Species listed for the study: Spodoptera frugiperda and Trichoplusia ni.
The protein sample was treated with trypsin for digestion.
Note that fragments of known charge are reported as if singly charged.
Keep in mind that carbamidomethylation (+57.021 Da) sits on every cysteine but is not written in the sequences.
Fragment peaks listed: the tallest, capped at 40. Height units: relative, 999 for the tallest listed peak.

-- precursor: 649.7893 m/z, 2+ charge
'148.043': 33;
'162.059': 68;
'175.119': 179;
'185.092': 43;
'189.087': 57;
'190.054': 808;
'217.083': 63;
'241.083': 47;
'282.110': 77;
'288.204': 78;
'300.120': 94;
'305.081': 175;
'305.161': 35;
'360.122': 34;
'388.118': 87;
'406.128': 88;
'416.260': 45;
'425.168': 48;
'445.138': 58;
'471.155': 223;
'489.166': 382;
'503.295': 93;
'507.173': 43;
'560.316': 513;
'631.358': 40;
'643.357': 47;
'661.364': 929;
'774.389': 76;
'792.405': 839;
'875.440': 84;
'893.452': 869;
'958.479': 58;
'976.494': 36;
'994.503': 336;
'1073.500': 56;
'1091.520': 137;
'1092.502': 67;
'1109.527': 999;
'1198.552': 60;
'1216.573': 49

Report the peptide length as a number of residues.
Residues: 11.

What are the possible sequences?
1. [+42.0106]-M[+15.9949]DTTMTGSQIR [99%]

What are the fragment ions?
162.059 -> a1 | 175.119 -> y1 | 189.087 -> int(DT-CO) | 190.054 -> b1 | 217.083 -> int(DT) | 241.083 -> b2-CH4SO | 288.204 -> y2 | 305.081 -> b2 | 388.118 -> b3-H2O | 406.128 -> b3 | 416.260 -> y3 | 489.166 -> b4-H2O | 503.295 -> y4 | 507.173 -> b4 | 560.316 -> y5 | 643.357 -> y6-H2O | 661.364 -> y6 | 774.389 -> y7-H2O | 792.405 -> y7 | 875.440 -> y8-H2O | 893.452 -> y8 | 976.494 -> y9-H2O | 994.503 -> y9 | 1091.520 -> y10-H2O | 1092.502 -> y10-NH3 | 1109.527 -> y10

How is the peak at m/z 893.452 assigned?
That's y8 at m/z 893.452, in other words the last 8 residues (TMTGSQIR), charge 1+.